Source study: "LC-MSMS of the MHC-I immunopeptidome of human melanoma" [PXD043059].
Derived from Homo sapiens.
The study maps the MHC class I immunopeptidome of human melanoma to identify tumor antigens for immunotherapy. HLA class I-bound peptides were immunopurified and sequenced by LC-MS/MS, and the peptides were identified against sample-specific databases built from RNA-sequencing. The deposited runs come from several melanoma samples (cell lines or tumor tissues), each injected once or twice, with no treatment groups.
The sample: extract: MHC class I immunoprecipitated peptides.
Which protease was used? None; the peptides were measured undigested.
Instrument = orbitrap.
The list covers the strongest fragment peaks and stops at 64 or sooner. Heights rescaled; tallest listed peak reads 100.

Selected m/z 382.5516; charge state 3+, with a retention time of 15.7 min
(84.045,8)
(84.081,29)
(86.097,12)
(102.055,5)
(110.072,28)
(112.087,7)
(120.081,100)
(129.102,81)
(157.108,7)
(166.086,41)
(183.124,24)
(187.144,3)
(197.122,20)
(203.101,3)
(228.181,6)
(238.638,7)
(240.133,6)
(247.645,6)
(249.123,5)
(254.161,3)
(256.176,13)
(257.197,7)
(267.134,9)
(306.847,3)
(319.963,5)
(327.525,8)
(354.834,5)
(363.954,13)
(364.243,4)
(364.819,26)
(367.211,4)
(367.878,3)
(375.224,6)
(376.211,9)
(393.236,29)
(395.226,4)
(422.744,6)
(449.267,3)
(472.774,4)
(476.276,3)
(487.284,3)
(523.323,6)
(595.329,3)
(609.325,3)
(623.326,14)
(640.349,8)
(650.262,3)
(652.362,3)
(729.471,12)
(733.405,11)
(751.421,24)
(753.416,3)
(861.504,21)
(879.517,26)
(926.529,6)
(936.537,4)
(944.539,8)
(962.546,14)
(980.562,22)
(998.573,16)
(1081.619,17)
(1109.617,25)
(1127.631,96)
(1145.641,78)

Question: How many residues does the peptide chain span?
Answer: Length: 9 residues.

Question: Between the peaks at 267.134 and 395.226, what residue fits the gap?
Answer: The step is 128.092; lysine (K) has residue mass 128.095 and matches it.

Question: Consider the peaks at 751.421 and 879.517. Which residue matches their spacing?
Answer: gap=128.096; residue=lysine (K); residue mass=128.095

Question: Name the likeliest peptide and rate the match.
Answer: RVHTEKKTF [confident, 99%]

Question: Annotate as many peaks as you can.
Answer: y1 (166.086), y2 (267.134), y3 (395.226), y4 (523.323), y5 (652.362), y6 (753.416), b2 (256.176), b3 (393.236), b3²⁺ (197.122), b4²⁺ (247.645), b5 (623.326), b6 (751.421), b6²⁺ (376.211), b7 (879.517), b8 (980.562), y2-H2O (249.123), b2-NH3²⁺ (120.081), b3-H2O (375.224), b4-H2O (476.276), b4-H2O²⁺ (238.638), b6-H2O (733.405), b6-H2O²⁺ (367.211), b7-H2O (861.504), b8-H2O (962.546), a2 (228.181), a5 (595.329), parent (1145.641), int(KK) (257.197), int(TEKK) (487.284), Imm-E-H2O (84.045), Imm-K-NH3 (84.081), Imm-E (102.055), Imm-H (110.072), Imm-R-NH3 (112.087)